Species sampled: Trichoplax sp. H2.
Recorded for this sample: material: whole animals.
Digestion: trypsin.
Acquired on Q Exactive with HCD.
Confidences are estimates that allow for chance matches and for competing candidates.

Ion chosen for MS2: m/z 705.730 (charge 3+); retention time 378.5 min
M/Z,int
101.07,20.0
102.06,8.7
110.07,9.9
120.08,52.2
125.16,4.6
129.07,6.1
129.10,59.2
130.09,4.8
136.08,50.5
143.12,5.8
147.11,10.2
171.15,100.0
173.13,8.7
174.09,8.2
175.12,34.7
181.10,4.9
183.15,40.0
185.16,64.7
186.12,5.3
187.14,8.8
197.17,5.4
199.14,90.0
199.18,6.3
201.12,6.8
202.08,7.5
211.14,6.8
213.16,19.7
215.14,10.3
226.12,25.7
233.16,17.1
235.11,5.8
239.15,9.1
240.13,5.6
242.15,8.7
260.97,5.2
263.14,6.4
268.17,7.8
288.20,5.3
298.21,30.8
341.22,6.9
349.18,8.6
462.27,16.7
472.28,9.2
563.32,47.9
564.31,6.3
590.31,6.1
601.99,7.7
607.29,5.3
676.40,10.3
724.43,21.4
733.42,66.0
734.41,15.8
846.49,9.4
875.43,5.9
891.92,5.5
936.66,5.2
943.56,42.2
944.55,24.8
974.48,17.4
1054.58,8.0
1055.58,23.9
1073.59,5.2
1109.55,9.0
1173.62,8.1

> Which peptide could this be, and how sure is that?
VVVLQKFDDQPLGITISSR - 99%

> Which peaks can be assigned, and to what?
171.15 a2, 199.14 b2, 733.42 y7, 185.16 internal VL-28, 120.08 F immonium, 563.32 y5, 943.56 y9, 183.15 internal PL-28, 175.12 y1, 298.21 b3, 226.12 internal QP, 101.07 Q immonium, 213.16 internal VL, 462.27 y4, 215.14 internal IT, 676.40 y6, 472.28 y9(2+), 187.14 internal IT-28, 173.13 internal IS-28, 242.15 internal LQ, 349.18 y3, 1054.58 y10-17, 268.17 internal PLG, 341.22 internal VLQ, 201.12 internal IS, 211.14 internal PL